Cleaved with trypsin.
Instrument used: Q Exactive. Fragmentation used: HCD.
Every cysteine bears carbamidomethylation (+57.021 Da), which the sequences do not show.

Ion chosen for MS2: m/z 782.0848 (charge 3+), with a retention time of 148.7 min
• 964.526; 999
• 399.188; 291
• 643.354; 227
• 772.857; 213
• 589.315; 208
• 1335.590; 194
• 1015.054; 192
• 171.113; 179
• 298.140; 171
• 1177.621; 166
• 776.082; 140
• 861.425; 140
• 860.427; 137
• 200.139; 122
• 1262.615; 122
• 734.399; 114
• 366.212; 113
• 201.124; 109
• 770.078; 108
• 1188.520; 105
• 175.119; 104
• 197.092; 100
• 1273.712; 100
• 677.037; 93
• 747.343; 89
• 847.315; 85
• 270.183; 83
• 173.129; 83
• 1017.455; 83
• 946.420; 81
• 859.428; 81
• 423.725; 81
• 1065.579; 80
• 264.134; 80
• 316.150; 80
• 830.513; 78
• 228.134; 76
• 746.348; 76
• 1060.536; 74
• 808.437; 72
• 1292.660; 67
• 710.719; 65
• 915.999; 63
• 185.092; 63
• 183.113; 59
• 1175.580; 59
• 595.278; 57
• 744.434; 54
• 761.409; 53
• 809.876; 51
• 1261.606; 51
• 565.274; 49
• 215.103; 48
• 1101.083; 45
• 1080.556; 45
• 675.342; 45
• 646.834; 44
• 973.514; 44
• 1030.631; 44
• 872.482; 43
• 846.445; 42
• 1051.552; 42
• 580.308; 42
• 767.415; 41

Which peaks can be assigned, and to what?
  173.129 internal SI-CO
  175.119 y1
  183.113 internal SI-H2O
  185.092 internal PS
  197.092 b2-H2O
  201.124 internal SI
  215.103 b2
  298.140 b3-H2O
  316.150 b3
  366.212 y6++
  399.188 b4-H2O
  423.725 y7++
  580.308 y10++
  677.037 y18+++
  710.719 y19+++
  734.399 y20+++
  776.082 prec-H2O+++
  808.437 y14++
  846.445 y7
  872.482 y15++
  915.999 y16++
  964.526 y17++
  1015.054 y18++
  1060.536 y9
  1065.579 y19++
  1101.083 y20++

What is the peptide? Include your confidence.
[+42.0106]-TATTPSKETILVVDDEASIRR - 0.99